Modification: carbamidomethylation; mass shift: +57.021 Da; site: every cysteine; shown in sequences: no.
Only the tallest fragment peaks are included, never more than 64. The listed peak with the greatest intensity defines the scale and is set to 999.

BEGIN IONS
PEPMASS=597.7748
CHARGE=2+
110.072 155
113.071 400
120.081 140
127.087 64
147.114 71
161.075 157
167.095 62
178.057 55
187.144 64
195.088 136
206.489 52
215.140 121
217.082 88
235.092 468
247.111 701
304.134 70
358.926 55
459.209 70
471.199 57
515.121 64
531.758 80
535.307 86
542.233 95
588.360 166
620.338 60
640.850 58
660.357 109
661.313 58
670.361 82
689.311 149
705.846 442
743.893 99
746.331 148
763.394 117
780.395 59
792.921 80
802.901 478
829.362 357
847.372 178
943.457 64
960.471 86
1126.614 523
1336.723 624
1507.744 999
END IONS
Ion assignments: [(235.09, "y_2"), (829.36, "b_8-H2O"), (847.37, "b_8"), (110.07, "H immonium"), (689.31, "b_6"), (746.33, "b_7"), (120.08, "F immonium"), (195.09, "b_2"), (542.23, "b_5"), (217.08, "y_2-H2O"), (960.47, "b_9"), (167.10, "a_2"), (661.31, "a_6"), (471.20, "b_4")]
Candidate peptides:
1. GHFEAFGTLTD [confident]
Precursor error: -0.2 ppm
Organism: Homo sapiens
Peptide ends: one end was not made by the enzyme
Order taken from the database: G1-H2, F3-E4, T10-D11

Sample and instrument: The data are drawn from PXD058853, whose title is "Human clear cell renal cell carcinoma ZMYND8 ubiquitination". Sample species: Homo sapiens. Sample details: strain: HEK293T; material: cell lysate immunoprecipitate; genotype: overexpression of tagged ZMYND8, ubiquitin and SPOP. Enzyme used for proteolysis: trypsin. For these measurements the instrument was LTQ Orbitrap Elite. Note that fragments of known charge are reported as if singly charged.